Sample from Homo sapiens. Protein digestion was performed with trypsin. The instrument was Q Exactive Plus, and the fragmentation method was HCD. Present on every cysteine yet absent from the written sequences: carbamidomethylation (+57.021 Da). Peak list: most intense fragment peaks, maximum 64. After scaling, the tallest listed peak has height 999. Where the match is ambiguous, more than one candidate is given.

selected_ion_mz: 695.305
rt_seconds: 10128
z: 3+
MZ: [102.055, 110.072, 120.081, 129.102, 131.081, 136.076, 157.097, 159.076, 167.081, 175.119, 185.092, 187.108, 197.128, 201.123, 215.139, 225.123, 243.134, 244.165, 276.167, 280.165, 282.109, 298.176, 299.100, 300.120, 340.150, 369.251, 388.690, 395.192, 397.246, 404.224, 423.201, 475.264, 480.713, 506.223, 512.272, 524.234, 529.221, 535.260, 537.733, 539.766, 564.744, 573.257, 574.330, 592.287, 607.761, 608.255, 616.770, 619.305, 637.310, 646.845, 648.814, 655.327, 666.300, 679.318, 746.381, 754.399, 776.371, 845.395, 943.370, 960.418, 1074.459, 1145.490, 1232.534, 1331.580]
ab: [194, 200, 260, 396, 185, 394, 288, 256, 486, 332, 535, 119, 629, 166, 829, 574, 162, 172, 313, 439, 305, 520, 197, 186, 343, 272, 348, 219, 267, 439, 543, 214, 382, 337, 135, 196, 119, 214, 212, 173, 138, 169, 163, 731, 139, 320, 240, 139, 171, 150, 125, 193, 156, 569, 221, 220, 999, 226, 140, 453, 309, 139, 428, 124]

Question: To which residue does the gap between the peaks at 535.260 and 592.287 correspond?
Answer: Gap 57.027: glycine (G), residue mass 57.021.

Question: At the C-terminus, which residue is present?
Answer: Arginine, symbol R.

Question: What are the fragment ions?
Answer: y7 (776.371), a2 (215.139), y5 (592.287), b2-H2O (225.123), y6 (679.318), y8-H3PO4(2+) (423.201), int(PS) (185.092), int(PSL) (298.176), int(PS-H2O) (167.081), y9-H3PO4 (960.418), int(PSL-H2O) (280.165), y3 (404.224), y12-H3PO4 (1232.534), y9-H3PO4(2+) (480.713), y7(2+) (388.690), b3-H2O (340.150), y1 (175.119), y2 (276.167), y10-H3PO4 (1074.459), int(DPS-H2O) (282.109), int(PS-CO) (157.097), int(PSLV) (397.246), int(SA) (159.076), y12-H3PO4(2+) (616.770), y8-H3PO4 (845.395), b7 (754.399), y4 (535.260), y10-H3PO4(2+) (537.733), b5-H2O (524.234), a1 (102.055), b6 (655.327), int(DPS) (300.120), int(SA-CO) (131.081), y11-H3PO4(2+) (573.257), int(SL) (201.123), b2 (243.134), y13-H3PO4(2+) (666.300), y8 (943.370), y11-H3PO4 (1145.490), int(VS) (187.108)

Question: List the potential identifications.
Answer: ELDPSLVSANDS(ph)PSGMQTR
Match probability: 99%
Not ruled out: none

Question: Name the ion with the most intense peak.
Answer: The identity of the m/z 776.371 peak is y7: the last 7 residues (PSGMQTR), charge 1+.

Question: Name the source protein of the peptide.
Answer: Telomere-associated protein RIF1 (RIF1, Q5UIP0), residues 2150 to 2168.

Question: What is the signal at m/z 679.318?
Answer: That's y6 at m/z 679.318, in other words the last 6 residues (SGMQTR), charge 1+.